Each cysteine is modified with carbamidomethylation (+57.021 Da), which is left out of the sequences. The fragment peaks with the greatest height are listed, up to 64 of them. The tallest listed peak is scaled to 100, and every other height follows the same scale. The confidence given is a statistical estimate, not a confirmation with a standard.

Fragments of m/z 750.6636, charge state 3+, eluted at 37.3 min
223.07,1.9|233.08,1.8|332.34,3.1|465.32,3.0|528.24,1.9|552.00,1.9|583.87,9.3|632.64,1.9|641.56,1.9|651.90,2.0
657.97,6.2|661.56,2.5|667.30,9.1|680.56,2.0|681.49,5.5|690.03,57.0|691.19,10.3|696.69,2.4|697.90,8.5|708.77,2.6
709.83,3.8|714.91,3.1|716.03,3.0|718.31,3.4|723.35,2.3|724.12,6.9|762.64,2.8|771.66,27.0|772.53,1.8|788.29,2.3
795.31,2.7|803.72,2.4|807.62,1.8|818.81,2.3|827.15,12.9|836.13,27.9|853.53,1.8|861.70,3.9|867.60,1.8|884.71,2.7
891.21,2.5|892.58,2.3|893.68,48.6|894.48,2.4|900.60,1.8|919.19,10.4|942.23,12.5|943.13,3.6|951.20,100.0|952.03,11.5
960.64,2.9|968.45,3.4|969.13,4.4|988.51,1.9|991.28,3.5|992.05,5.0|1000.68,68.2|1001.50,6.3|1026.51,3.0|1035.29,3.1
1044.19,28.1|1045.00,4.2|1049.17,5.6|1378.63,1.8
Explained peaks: [(583.87, "y10^2"), (1378.63, "y12 +PD"), (690.03, "y12^2"), (771.66, "y13^2 +Y"), (836.13, "y14^2 +E"), (893.68, "y15^2 +D"), (951.20, "y16^2 +D"), (1000.68, "y17^2 +V"), (667.30, "y17^3"), (1044.19, "y18^2 +S"), (465.32, "b4"), (827.15, "y14-H2O^2"), (942.23, "y16-H2O^2 or y16-NH3^2")]
Proposed peptide: YSVDDEYPDLSVHNNHM(ox)AK 99%
PTMs: oxidation on M17 | Theoretical neutral mass: 2248.9695 Da | Error: -0.2 ppm | Intensity explained: 69% | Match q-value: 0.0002 | Source protein: Creatine kinase B-type (CKB, P05122) | Measured neutral mass: 2248.969 Da

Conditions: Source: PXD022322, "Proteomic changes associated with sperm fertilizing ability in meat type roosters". The material is from Gallus gallus. Recorded for this sample: material: spermatozoa. Protease for the digest: trypsin. Acquired on LTQ Orbitrap Velos. Fragments were measured at unit resolution, so match them within 0.5 m/z.